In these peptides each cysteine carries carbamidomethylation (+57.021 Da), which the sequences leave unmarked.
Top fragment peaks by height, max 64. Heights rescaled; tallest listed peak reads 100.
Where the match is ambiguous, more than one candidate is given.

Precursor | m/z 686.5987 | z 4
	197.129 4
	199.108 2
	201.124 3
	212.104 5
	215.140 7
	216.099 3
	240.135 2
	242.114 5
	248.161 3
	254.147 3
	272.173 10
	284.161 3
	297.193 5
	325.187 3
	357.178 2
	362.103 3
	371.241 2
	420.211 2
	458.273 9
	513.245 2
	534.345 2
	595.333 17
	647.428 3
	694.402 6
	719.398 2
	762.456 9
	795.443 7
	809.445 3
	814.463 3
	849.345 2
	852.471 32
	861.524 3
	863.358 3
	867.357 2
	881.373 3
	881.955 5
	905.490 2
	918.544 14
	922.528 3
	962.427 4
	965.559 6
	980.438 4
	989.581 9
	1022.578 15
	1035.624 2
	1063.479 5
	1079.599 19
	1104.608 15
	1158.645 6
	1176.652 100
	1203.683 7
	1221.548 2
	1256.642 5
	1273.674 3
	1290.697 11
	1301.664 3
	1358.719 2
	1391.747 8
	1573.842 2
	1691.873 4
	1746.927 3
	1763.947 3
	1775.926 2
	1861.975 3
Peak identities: {"b(2)-18": 197.129, "VT internal": 201.124, "NP internal": 212.104, "b(2)": 215.140, "TN internal": 216.099, "y(2)": 272.173, "SVP internal": 284.161, "PGGI internal": 325.187, "MDD internal": 362.103, "y(3)": 371.241, "y(4)": 458.273, "y(5)": 595.333, "y(6)": 694.402, "y(7)": 795.443, "y(8)": 852.471, "b(8)-18": 863.358, "b(8)": 881.373, "b(9)-18": 962.427, "y(9)": 965.559, "b(9)": 980.438, "y(10)": 1022.578, "b(10)-18": 1063.479, "y(11)": 1079.599, "y(12)-18": 1158.645, "y(12)": 1176.652, "b(12)-18": 1221.548, "y(13)-17": 1273.674, "y(13)": 1290.697, "y(14)": 1391.747, "y(16)-18": 1573.842, "y(18)-17": 1746.927, "y(18)": 1763.947}
Possible identities:
1. LTMDDFTGVTASLTNPGGIGTVHSVPR, probability 99%
Chemical formula: C118H191N33O40S
Theoretical neutral mass: 2742.3647 Da
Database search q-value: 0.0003
Organism: Streptomyces rimosus
Observed mass: 2742.366 Da
Order taken from the database: L1-T2, M3-G8, T10-L13, P26-R27

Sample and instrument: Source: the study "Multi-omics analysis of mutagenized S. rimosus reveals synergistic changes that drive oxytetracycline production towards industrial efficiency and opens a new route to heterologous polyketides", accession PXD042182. The sample comes from Streptomyces rimosus subsp. rimosus. Sample conditions: material: cells. Peptides were produced with trypsin as the protease. Data acquired on Q Exactive HF. Multiply charged fragments may be listed at their singly charged m/z, since the data were charge-deconvoluted.